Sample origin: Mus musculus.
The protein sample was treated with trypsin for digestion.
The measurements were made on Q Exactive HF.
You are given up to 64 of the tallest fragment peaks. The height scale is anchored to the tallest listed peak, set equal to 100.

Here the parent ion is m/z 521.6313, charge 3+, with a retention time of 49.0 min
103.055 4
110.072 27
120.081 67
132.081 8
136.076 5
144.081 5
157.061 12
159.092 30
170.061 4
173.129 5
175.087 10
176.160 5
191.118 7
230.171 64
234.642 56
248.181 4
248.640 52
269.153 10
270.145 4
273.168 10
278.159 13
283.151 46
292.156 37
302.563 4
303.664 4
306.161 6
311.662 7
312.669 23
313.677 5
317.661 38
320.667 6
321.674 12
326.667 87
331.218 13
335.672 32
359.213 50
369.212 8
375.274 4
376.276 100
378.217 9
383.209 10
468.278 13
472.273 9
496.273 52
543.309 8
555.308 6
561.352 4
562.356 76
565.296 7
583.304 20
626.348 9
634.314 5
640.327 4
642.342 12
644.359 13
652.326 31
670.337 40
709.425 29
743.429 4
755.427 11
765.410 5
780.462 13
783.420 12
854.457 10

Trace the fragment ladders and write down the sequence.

The precursor at m/z 521.6313 with charge 3+ has a neutral mass of 1561.872 Da.

y ladder (C-terminus first), start = water + proton (19.018):
y1 376.276: +357.258 = K(+229.16)
y2 562.356: +186.080 = W
y3 709.425: +147.069 = F
y4 780.462: +71.037 = A
Taking the last y ion from MH+ leaves 782.42 = a stretch that the mass alone does not identify

b series, read from the N-terminus, starting from a proton (1.007):
b1 359.213: +358.206 = E with the terminal +229.16
b2 496.273: +137.060 = H
b3 583.304: +87.031 = S
b4 670.337: +87.033 = S
b5 783.420: +113.083 = L/I
b6 854.457: +71.037 = A
From the last b ion to the whole peptide (MH+, less water): 690.41 = a stretch that the mass alone does not identify

[TMT6plex]-EHSSLAFWK[TMT6plex] is the matched peptide, and its calculated mass is 1561.866 Da. The ladders do not distinguish L from I.

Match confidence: 99%
Assignments: 376.28 [y1] | 562.36 [y2] | 709.43 [y3] | 780.46 [y4] | 359.21 [b1] | 496.27 [b2] | 248.64 [b2 2+] | 583.30 [b3] | 292.16 [b3 2+] | 670.34 [b4] | 335.67 [b4 2+] | 783.42 [b5] | 854.46 [b6] | 273.17 [y2-NH3 2+] | 565.30 [b3-H2O] | 283.15 [b3-H2O 2+] | 652.33 [b4-H2O] | 326.67 [b4-H2O 2+] | 765.41 [b5-H2O] | 383.21 [b5-H2O 2+] | 331.22 [a1] | 468.28 [a2] | 555.31 [a3] | 642.34 [a4] | 755.43 [a5] | 110.07 [Imm-H] | 120.08 [Imm-F] | 159.09 [Imm-W] | 230.17 [tag ion]